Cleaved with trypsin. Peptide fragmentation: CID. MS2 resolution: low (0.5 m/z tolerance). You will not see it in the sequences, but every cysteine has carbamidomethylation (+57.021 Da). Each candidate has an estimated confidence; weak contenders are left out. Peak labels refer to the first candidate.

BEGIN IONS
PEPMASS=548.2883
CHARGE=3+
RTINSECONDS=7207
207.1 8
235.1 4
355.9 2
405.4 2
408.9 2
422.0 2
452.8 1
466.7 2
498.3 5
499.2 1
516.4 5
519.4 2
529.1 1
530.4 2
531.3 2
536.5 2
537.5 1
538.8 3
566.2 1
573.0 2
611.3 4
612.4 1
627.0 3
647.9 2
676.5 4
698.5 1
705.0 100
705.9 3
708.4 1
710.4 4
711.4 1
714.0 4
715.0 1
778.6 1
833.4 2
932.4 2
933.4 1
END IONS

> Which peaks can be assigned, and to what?
676.5	y11^2
705.0	y12^2
235.1	b2
611.3	b6
207.1	a2
612.4	b6 isotope

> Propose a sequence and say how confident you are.
  SFGGYVTDIKEWIK - 99%

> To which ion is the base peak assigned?
The ion y12^2 accounts for m/z 705.0: the last 12 residues (GGYVTDIKEWIK), charge 2+.

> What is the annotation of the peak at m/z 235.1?
m/z 235.1 is due to b2, that is, the first 2 residues (SF), charge 1+.

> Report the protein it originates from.
Heme-binding protein 2 (A0A8W8MFS7), residues 158 to 171; it is shared, with other genes numbering 1.

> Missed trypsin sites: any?
The peptide has 1, after K10.